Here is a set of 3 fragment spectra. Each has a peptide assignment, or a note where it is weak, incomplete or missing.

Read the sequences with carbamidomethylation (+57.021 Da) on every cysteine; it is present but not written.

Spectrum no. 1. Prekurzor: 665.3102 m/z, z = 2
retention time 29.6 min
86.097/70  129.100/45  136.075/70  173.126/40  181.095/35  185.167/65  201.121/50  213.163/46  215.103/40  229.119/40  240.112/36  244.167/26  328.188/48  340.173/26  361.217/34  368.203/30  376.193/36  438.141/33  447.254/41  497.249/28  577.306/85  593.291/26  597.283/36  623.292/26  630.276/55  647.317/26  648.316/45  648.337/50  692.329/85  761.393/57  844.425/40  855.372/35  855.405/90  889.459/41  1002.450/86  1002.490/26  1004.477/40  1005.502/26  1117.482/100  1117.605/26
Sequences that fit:
* VLDFYDSEVSR, 0.90
Mods: none
Bond coverage: 6 of 10
Neutral mass: 1328.606 Da
Assigned peaks: imm L/I 86.097, imm Y 136.075, a2 185.167, b2 213.163, b3 328.188, y3 361.217, int LDF 376.193, y5 577.306, y6 692.329, y7 855.372, y8 1002.450, y9 1117.482

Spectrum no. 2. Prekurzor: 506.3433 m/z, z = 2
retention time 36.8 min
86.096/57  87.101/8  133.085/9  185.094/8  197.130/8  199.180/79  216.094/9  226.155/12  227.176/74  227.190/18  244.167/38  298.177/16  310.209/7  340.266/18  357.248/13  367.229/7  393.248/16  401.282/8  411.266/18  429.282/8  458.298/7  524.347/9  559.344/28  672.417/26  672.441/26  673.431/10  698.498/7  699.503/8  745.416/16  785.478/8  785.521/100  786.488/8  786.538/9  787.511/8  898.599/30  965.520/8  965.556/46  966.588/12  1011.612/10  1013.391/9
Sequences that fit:
* ILLLTTLPK, 0.99
Mods: none
Bond coverage: 7 of 8
Neutral mass: 1010.672 Da
Assigned peaks: imm L/I 86.096, imm L/I 13C 87.101, a2 199.180, y2-H2O 226.155, b2 227.176, y2 244.167, b3 340.266, y3 357.248, y7^2 393.248, y4 458.298, y5 559.344, y6 672.441, y7 785.521, y7 13C 786.538, y8 898.599

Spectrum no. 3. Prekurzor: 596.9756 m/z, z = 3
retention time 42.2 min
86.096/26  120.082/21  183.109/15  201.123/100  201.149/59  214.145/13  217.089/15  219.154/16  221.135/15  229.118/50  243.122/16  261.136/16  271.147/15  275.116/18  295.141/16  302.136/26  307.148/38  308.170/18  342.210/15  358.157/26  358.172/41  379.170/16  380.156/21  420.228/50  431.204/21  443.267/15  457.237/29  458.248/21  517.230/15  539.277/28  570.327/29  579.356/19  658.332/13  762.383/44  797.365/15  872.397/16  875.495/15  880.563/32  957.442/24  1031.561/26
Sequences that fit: no confident match
Neutral mass: 1787.905 Da

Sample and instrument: The sample originates from Schistosoma haematobium. Sample conditions: run type: fraction series; strain: Egyptian strain; extract: OFFGEL fraction, trypsin digest; fraction: 4. For digestion, trypsin was used. Mass spectrometer: TripleTOF 5600.